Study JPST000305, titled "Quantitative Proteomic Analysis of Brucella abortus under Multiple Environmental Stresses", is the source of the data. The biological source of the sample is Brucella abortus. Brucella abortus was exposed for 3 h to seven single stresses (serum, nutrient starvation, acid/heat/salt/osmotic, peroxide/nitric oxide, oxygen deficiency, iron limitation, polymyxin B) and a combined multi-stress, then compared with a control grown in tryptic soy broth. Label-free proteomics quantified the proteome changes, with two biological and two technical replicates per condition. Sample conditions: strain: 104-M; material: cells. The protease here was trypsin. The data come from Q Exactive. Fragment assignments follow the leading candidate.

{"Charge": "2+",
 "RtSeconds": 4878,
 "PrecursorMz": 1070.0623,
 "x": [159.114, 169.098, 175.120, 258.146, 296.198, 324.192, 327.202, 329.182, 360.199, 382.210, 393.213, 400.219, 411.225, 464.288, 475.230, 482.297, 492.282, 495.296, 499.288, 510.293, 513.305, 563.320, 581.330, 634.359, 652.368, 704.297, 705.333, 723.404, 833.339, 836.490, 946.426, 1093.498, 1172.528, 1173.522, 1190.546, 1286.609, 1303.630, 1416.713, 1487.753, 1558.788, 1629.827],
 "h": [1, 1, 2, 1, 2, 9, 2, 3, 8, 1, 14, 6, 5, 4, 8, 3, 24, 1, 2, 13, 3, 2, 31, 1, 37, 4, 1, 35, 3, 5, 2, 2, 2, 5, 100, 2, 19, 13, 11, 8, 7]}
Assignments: 175.120 -> y1 +R | 360.199 -> y3 +AN | 475.230 -> y4 +D | 704.297 -> y6 +ND | 833.339 -> y7 +E | 946.426 -> y8 +L | 1093.498 -> y9 +F | 1190.546 -> y10 +P | 1303.630 -> y11 +I | 1416.713 -> y12 +L | 1487.753 -> y13 +A | 1558.788 -> y14 +A | 1629.827 -> y15 +A | 324.192 -> b3 +[-17.0265]-QLV | 411.225 -> b4 +S | 510.293 -> b5 +V | 581.330 -> b6 +A | 652.368 -> b7 +A | 723.404 -> b8 +A | 836.490 -> b9 +L | 1172.528 -> y10-H2O | 1173.522 -> y10-NH3 | 1286.609 -> y11-NH3 | 393.213 -> b4-H2O | 492.282 -> b5-H2O | 563.320 -> b6-H2O | 634.359 -> b7-H2O | 296.198 -> a3 | 482.297 -> a5 | 258.146 -> internal-SVA | 327.202 -> internal-AAAL | 329.182 -> internal-SVAA
Match: [-17.0265]-QLVSVAAALIPFLENDDANR, high, 99%
Modified residues: cyclisation to pyroglutamate on the N-terminus
Chemical formula: C95H151N25O31
Explained intensity: 95%
Bonds covered: 15 of 19
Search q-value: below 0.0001
Source protein: DNA-directed RNA polymerase subunit beta (rpoB, Q57CP8)
Taxon: Brucella abortus
Stretches of unproven order: Q1-V3, N15-D16, A18-N19